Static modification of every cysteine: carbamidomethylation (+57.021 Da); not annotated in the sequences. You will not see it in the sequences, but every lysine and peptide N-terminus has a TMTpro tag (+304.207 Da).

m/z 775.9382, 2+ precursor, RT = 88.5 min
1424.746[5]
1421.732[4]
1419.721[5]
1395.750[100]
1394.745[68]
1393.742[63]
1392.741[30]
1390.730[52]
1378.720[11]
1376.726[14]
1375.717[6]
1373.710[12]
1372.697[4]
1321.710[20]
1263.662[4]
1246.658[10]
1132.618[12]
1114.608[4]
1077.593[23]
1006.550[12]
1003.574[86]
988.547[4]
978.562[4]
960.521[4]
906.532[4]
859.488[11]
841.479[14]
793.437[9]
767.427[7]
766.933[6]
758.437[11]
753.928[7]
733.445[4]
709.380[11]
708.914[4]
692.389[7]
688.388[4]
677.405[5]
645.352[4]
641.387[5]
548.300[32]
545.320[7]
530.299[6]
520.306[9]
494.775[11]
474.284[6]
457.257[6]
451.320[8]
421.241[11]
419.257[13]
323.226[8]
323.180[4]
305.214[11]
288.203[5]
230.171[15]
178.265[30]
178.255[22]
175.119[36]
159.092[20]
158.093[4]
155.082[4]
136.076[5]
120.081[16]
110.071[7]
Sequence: NEPLTFAWLR
Confidence: 0.99
Monoisotopic mass: 1549.8578 Da | Precursor mass error: +2.6 ppm | Share of listed intensity explained: 40% | Bonds covered: 9 of 9 | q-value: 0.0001 | Organism: Mus musculus | Neutral mass: 1549.862 Da | Residues the ladder does not order: none
Peak annotations:
1003.57,y8+
175.12,y1+
548.30,b2+
1077.59,b7+
159.09,Imm-W
120.08,Imm-F
841.48,b5-H2O+
419.26,b1+
1132.62,y9+
1006.55,b6+
859.49,b5+
758.44,b4+
305.21,tag ion
520.31,a2+
793.44,y6+
692.39,y5+
767.43,precursor-NH3++
545.32,y4+
530.30,internal PLTFA
474.28,y3+
766.93,precursor-H2O++
457.26,y3-NH3+
288.20,y2+
1114.61,y9-H2O+
1263.66,b8+
158.09,y1-NH3+
645.35,b3+
988.55,b6-H2O+
978.56,a6+

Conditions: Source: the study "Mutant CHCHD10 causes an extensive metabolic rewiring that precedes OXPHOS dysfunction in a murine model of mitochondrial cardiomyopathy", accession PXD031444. In terms of species, the sample is from Mus musculus. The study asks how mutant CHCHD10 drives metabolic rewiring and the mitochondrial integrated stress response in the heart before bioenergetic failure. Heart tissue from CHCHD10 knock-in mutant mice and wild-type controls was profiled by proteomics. Recorded for this sample: material: heart. The proteins underwent trypsin digestion. Instrument: Orbitrap Fusion Lumos (fragmentation by HCD).